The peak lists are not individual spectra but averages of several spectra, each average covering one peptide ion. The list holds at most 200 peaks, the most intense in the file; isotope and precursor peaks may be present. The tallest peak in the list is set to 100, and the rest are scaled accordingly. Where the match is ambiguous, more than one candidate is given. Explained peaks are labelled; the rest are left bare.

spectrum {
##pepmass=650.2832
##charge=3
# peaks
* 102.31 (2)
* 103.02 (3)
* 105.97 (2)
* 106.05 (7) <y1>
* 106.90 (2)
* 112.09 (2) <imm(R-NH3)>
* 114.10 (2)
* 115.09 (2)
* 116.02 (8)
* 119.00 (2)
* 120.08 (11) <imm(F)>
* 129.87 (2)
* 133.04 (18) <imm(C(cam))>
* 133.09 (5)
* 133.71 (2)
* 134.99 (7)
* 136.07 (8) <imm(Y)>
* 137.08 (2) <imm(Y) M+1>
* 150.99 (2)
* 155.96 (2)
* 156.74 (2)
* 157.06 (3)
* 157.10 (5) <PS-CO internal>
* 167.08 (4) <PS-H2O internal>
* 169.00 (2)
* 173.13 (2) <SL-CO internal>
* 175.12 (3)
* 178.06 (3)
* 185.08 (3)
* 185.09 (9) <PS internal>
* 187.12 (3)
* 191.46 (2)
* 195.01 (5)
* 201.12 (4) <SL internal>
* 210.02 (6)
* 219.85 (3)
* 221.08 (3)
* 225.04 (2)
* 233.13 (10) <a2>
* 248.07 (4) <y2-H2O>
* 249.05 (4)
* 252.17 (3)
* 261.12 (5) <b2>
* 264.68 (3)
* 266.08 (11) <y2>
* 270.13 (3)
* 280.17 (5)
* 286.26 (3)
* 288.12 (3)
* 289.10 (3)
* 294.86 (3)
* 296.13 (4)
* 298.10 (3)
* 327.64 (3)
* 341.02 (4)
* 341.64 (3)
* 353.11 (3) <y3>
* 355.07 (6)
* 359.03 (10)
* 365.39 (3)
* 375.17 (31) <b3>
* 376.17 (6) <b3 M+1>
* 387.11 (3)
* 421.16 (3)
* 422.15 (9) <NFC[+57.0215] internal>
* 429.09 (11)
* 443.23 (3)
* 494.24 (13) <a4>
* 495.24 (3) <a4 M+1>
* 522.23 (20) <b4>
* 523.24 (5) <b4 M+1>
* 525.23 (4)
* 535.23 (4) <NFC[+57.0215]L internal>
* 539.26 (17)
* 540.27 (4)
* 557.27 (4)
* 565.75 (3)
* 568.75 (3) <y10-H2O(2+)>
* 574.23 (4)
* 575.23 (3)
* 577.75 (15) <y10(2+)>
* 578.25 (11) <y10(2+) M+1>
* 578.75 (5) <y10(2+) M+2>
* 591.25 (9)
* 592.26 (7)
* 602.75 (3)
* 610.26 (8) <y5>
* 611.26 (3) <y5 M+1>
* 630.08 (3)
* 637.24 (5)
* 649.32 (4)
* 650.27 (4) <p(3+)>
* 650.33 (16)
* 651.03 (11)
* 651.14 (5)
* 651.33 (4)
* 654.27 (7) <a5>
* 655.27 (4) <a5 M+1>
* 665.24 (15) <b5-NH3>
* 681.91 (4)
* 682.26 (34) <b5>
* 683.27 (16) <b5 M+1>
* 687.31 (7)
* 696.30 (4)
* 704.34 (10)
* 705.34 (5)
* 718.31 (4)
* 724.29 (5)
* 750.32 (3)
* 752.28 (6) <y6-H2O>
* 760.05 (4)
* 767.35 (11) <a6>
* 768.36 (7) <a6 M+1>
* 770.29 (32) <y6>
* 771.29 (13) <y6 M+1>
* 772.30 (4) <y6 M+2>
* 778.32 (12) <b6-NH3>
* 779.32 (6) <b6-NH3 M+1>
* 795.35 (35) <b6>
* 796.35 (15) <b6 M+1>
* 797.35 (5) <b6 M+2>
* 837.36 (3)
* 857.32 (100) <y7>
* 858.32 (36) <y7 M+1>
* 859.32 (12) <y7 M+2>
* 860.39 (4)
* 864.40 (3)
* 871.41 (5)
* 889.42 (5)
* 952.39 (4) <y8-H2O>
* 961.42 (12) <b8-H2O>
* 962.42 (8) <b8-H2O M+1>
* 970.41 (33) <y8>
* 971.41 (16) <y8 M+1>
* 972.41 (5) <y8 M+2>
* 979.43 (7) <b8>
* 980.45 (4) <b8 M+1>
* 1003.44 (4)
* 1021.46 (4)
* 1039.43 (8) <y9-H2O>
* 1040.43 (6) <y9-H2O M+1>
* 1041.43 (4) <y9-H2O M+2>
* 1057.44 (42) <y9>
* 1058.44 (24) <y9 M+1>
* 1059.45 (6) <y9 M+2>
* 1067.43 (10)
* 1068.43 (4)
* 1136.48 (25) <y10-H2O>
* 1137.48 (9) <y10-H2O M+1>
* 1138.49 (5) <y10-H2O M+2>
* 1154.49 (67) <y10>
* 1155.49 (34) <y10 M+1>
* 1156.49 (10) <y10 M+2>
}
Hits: {"PYNFC[+57.0215]LPSLSC[+57.0215]RTSC[+57.0215]S": "very high"}
Modifications: carbamidomethylation on C5, carbamidomethylation on C11 and carbamidomethylation on C15 | Monoisotopic mass: 1947.8277 Da | Residues the ladder does not order: P1-Y2, R12-T13

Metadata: Organism: Homo sapiens. The technique used to fragment the peptides was HCD.